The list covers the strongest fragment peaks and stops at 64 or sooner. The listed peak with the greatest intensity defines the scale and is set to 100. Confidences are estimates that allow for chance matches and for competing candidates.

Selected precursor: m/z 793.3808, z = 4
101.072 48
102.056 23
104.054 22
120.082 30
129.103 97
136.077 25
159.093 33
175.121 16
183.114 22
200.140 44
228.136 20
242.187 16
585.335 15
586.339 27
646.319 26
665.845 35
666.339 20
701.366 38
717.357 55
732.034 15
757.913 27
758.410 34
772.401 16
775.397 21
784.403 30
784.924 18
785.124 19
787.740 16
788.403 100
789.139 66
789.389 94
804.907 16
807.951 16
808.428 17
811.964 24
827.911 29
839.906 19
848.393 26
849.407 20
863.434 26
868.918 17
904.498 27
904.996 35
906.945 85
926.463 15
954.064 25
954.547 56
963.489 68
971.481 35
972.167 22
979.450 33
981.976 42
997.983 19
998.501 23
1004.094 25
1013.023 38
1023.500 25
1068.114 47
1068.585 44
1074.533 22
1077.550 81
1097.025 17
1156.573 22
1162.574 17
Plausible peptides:
* ANIRELVTWTHPANDEDTQMMAEDNLR: fairly confident
Formula: C132H208N40O47S2 | Theoretical neutral mass: 3169.4557 Da | Precursor error: +12.1 ppm | Matched intensity: 19% | Backbone bonds with an ion: 7 of 26 | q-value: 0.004 | Organism: Acididesulfobacillus acetoxydans
Fragment annotation:
101.07 → immonium Q
102.06 → immonium E
104.05 → immonium M
159.09 → immonium W
175.12 → y1
228.14 → b4²⁺
646.32 → y5
701.37 → b12-NH3²⁺
717.36 → y6
848.39 → y7
979.45 → y8
981.98 → b17²⁺
1023.50 → b18-H2O²⁺

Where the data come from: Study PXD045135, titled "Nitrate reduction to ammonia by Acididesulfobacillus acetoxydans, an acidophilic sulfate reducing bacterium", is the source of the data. organism=Acididesulfobacillus acetoxydans. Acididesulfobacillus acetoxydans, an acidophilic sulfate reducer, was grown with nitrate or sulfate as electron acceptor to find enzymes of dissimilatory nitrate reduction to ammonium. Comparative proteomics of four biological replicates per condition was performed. The sample: strain: DSM 29876; material: cells; medium: anoxic basal medium with glycerol and yeast extract; time: mid-exponential phase; treatment: sulfate as electron acceptor (20 mM sulfate). Peptides were produced with trypsin as the protease. Spectra were recorded on Orbitrap Exploris 480 using HCD fragmentation.